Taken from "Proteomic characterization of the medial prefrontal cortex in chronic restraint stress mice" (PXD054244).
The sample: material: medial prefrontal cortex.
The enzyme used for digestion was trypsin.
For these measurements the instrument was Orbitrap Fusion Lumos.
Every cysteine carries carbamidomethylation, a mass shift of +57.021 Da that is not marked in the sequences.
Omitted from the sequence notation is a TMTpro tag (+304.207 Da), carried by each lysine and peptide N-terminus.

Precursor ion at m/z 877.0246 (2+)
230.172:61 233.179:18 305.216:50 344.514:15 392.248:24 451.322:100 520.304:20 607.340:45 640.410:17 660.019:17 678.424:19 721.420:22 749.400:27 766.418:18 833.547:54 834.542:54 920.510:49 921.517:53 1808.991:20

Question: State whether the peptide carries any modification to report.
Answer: No reportable modification.

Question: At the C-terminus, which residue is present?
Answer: Lysine, i.e. K.

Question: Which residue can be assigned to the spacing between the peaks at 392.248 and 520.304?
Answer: Observed 128.056, residue mass 128.059, matched to glutamine (Q).

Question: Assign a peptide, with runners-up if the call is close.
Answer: SQSVVDPTALK
Reliability: confident

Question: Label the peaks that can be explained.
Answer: 451.322 (y(1)); 833.547 (y(5)); 921.517 (b(6) M+1); 305.216 (cleaved tag); 920.510 (b(6)); 607.340 (b(3)); 392.248 (b(1)); 520.304 (b(2))

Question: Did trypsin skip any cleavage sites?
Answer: Count: 0.

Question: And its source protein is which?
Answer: Clavesin-2 (Clvs2, Q8BG92), residues 300 to 310.

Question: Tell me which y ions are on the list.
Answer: y1 and y5.

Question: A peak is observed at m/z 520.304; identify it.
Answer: It is b(2) at m/z 520.304: the first 2 residues (SQ), charge 1+.